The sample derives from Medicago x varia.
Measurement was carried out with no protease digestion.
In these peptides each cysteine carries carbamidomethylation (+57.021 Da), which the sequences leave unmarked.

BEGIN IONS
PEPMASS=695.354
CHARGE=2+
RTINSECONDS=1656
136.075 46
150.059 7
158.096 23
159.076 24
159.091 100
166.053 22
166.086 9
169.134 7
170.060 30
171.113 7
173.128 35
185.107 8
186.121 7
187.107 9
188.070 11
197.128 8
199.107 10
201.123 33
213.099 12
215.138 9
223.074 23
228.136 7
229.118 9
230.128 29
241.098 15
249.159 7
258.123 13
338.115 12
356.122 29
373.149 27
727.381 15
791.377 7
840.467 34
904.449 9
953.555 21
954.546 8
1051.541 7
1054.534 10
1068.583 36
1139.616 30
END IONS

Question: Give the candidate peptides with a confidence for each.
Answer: WADIINRANLGM[Oxidation] - fairly high

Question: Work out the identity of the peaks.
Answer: 159.08 [y(2)-CH4SO], 159.09 [imm(W)], 166.05 [y(1)], 223.07 [y(2)], 230.13 [a(2)], 258.12 [b(2)], 373.15 [b(3)], 727.38 [y(7)-CH4SO], 791.38 [y(7)], 840.47 [y(8)-CH4SO], 953.56 [y(9)-CH4SO], 1054.53 [b(9)], 1139.62 [y(11)-CH4SO]

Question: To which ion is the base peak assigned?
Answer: Identity of m/z 159.091: imm(W) - the immonium ion of tryptophan.

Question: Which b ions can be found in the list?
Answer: b2, b3 and b9.

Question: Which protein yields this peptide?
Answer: Photosystem II protein D1 (psbA, P04998, Medicago sativa), residues 317 to 328; the same sequence is also encoded elsewhere (other genes: 8).

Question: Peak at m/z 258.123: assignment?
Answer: m/z 258.123: b(2), the first 2 residues (WA), charge 1+.